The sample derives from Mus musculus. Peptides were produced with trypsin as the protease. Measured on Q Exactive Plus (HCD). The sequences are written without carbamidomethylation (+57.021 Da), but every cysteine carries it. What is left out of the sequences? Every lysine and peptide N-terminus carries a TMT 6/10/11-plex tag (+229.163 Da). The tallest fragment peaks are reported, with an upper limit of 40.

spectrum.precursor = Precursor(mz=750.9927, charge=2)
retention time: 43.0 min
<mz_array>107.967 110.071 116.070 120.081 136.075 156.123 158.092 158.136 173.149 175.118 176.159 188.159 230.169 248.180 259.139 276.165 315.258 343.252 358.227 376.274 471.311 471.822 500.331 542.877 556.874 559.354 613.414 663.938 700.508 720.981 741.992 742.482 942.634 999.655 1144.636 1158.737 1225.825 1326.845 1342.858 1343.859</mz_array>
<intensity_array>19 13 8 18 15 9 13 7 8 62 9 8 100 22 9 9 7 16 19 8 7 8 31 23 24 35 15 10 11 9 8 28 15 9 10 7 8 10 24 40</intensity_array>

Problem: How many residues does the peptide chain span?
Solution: Peptide length = 9 residues.

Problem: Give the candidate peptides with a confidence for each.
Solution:
1) IKLEGIITR | 99%

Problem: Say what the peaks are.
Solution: 230.169 (tag ion), 175.118 (y1), 559.354 (y5), 500.331 (b5(2+)), 742.482 (precursor-NH3(2+)), 556.874 (b6(2+)), 343.252 (b1), 613.414 (b7(2+)), 942.634 (b4), 158.092 (y1-NH3), 700.508 (b2), 663.938 (b8(2+)), 276.165 (y2), 999.655 (b5), 259.139 (y2-NH3), 471.822 (b4(2+)), 741.992 (precursor-H2O(2+)), 1225.825 (b7), 315.258 (a1), 1158.737 (y8)

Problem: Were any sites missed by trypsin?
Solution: The chain stayed uncut after K2, which makes 1.